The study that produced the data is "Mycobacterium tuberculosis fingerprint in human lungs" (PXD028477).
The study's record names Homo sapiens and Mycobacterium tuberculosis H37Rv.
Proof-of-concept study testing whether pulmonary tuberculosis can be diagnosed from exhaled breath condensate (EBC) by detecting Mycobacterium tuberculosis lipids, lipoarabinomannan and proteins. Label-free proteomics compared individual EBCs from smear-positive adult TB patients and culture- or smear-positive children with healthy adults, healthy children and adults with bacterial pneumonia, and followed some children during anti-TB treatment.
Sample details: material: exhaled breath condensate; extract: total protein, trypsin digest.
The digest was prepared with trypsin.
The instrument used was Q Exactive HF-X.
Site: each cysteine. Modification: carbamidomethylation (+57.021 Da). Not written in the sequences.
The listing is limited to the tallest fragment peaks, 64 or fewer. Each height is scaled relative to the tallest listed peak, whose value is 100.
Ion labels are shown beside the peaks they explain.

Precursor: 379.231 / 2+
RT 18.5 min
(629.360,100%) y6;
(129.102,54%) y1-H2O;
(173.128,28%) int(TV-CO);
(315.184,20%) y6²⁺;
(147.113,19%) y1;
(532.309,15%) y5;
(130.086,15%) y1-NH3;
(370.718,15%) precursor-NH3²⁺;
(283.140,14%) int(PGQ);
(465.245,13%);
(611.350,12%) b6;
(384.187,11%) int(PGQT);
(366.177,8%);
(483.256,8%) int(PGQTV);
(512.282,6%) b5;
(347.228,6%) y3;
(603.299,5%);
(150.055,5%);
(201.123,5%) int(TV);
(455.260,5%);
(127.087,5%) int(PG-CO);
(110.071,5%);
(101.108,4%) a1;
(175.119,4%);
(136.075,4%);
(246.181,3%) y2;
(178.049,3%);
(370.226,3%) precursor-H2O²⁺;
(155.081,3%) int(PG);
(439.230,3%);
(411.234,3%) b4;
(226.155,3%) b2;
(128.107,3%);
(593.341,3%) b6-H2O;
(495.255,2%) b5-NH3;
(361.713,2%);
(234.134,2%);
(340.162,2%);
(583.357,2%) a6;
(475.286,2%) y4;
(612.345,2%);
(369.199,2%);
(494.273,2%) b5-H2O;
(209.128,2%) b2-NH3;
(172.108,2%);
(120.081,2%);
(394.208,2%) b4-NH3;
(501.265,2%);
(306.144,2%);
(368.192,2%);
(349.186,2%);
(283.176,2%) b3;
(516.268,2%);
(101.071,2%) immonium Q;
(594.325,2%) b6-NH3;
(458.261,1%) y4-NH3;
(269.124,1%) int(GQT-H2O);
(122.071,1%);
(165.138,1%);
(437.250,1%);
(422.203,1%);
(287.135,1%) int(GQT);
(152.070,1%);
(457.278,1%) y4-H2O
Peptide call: KPGQTVK
Estimated confidence: confident
Other possibilities: none
Modified residues: none; Monoisotopic mass: 756.4494 Da; Explained intensity: 81%; Bonds covered: 6 of 6; Protein: Alpha-2-macroglobulin (A2M, P01023); Precursor neutral mass: 756.447 Da